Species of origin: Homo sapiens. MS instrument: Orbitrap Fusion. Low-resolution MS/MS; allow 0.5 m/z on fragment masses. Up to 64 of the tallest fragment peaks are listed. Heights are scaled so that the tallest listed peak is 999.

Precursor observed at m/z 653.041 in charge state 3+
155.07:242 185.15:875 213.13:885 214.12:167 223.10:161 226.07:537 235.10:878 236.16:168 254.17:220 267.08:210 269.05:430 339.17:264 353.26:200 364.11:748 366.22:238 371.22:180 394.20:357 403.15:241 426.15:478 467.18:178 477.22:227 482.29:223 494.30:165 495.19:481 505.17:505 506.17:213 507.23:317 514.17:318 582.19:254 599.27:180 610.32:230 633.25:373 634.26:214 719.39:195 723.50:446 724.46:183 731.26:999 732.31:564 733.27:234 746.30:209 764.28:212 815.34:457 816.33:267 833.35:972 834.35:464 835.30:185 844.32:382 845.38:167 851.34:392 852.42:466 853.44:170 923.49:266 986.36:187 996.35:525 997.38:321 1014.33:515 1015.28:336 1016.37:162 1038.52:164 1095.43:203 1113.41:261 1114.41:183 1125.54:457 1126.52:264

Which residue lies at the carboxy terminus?
The residue is lysine (K).

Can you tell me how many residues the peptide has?
The peptide is 18 residues long.

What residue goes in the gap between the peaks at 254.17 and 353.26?
A gap of 99.09 fits valine (V), residue mass 99.07.

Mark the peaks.
  213.13 b2
  185.15 a2
  852.42 y7
  1125.54 y10
  723.50 y6
  923.49 y8
  1126.52 y10 isotope
  155.07 y1
  610.32 y5
  482.29 y4
  254.17 y2
  353.26 y3
  719.39 b7
  724.46 y6 isotope
  853.44 y7 isotope
  494.30 b5
  1038.52 y9

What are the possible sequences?
1. LVLPAPQISDAELQEVVK(+8) (99%)

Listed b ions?
b2, b5 and b7.